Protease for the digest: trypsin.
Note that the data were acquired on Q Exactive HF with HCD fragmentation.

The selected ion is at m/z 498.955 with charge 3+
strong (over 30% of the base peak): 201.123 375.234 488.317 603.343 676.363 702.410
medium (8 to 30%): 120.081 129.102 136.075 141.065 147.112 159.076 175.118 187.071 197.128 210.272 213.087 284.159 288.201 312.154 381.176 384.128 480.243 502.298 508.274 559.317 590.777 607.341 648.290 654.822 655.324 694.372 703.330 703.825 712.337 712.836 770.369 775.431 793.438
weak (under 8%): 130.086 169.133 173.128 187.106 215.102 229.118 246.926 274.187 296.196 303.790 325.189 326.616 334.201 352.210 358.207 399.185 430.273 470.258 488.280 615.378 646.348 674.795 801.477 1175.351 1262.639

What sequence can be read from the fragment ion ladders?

The precursor ion (m/z 498.955, charge 3+) has a neutral mass of 1493.843 Da.

Beginning at water plus a proton (19.018), read the y ions from the C-terminus:
y1 175.118: +156.100 = R
y2 274.187: +99.069 = V
y3 375.234: +101.047 = T
y4 488.317: +113.083 = L/I
y5 603.343: +115.026 = D
y6 702.410: +99.067 = V
y7 801.477: +99.067 = V
Mass difference, last y ion to MH+: 693.37 = a stretch that the mass alone does not identify

b ladder (N-terminus first), start = proton (1.007):
b2 197.128: +196.121 = possibly P + V (order not shown)
b3 296.196: +99.068 = V
b5 508.274: +212.078 = possibly D + P (order not shown)
b6 607.341: +99.067 = V
b7 694.372: +87.031 = S
b8 793.438: +99.066 = V

From these steps alone: [196.121]V[212.078]VSVVDLTVR. Each L may be isoleucine.

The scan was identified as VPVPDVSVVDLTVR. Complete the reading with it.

VP weighs 196.121, for the gap of 196.121.
PD weighs 212.080, for the gap of 212.078.
Peptide mass: 1493.845 Da (calculated).

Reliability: 98%
Assigned peaks: a2 = 169.133, internal TV-CO = 173.128, y1 = 175.118, internal VS = 187.106, b2 = 197.128, internal TV = 201.123, internal PD = 213.087, internal DV = 215.102, internal DL = 229.118, y2 = 274.187, b3 = 296.196, internal VPD = 312.154, y3-NH3 = 358.207, y3 = 375.234, internal PDVS = 399.185, y4 = 488.317, b5 = 508.274, y5 = 603.343, b6 = 607.341, b7-H2O = 676.363, b7 = 694.372, y6 = 702.410, b8-H2O = 775.431, b8 = 793.438, y7 = 801.477